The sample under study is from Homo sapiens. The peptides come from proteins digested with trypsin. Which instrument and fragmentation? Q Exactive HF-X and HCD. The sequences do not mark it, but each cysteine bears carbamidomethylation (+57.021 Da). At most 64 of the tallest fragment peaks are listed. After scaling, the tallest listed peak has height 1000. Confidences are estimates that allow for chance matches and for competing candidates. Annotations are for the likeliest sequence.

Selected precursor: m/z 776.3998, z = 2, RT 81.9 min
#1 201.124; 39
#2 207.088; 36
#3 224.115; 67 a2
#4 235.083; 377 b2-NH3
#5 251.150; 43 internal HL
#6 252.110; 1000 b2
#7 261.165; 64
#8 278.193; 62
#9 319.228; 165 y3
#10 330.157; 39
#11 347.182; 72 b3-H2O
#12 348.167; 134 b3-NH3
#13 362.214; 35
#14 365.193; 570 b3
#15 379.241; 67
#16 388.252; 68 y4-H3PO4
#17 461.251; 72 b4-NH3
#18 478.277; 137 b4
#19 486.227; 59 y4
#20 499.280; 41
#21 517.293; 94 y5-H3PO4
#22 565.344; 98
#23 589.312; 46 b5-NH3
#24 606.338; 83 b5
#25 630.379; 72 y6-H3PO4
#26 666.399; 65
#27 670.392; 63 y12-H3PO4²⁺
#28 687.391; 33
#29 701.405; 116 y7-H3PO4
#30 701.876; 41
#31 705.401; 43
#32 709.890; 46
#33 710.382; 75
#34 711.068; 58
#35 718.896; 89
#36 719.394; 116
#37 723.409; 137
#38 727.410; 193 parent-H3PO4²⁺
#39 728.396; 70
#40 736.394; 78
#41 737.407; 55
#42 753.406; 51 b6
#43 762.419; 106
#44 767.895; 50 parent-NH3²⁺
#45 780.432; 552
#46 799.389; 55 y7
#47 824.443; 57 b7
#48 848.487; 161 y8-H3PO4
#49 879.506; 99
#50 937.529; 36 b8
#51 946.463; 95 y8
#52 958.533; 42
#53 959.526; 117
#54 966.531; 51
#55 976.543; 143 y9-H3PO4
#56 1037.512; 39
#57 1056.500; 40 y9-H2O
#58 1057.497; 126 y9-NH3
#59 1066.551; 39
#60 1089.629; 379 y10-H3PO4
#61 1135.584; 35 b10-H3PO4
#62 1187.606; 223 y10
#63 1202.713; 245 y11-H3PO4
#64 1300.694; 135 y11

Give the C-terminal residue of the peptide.
Lysine, K.

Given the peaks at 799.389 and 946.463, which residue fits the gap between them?
The difference is 147.074, which corresponds to phenylalanine (F), residue mass 147.068.

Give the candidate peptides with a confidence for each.
NHLLQFALES[+79.9663]PAK[+4.0251], 99%

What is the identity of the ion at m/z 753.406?
Ion: b6. m/z: 753.406. Corresponds to the first 6 residues (NHLLQF), charge 1+.

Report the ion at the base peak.
m/z 252.110 is identified as b2, representing the first 2 residues (NH), charge 1+.

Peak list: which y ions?
y3, y4, y7, y8, y10 and y11.

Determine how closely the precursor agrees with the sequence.
Compared with the calculated m/z (776.3971), the error amounts to +3.5 ppm.